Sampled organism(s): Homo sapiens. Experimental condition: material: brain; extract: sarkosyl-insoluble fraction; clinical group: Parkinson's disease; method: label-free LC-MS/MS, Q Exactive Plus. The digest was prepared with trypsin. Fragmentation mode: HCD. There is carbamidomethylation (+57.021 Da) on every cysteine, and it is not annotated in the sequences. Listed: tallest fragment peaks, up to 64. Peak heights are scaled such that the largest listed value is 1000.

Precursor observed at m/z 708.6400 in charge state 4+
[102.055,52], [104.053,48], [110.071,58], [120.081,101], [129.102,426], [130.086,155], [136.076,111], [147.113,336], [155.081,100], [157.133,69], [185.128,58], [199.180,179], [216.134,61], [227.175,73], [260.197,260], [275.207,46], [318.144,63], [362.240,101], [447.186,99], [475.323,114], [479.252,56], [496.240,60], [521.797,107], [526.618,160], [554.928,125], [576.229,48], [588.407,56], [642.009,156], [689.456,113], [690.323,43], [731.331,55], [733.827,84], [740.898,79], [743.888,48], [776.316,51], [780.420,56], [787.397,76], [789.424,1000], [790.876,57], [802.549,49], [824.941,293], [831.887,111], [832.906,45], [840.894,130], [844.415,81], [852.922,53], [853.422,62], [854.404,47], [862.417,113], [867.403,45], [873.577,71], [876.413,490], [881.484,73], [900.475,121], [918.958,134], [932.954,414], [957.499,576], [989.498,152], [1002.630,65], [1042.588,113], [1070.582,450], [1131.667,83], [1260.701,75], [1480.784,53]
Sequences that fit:
1. IISREVSDGIIAPGYEEEALTILSKK: firm
Precursor error: -0.7 ppm | Explained intensity: 62% | Bond coverage: 16 of 25 | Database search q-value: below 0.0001 | Protein match: Bifunctional purine biosynthesis protein ATIC (ATIC, P31939) | Protein's organism: Homo sapiens
Ion assignments:
147.11: y1
275.21: y2
362.24: y3
475.32: y4
588.41: y5
689.46: y6
873.58: y8
1131.67: y10
1260.70: y11
1480.78: y13
740.90: y13^2+
789.42: y14^2+
526.62: y14^3+
824.94: y15^2+
881.48: y16^2+
227.18: b2
900.48: b8
957.50: b9
479.25: b9^2+
1070.58: b10
129.10: y1-18
130.09: y1-17
780.42: y14-18^2+
199.18: a2
1042.59: a10
155.08: int PG
157.13: int IA-28
185.13: int IA
216.13: int SK
318.14: int PGY
447.19: int PGYE
576.23: int PGYEE
102.06: imm E
136.08: imm Y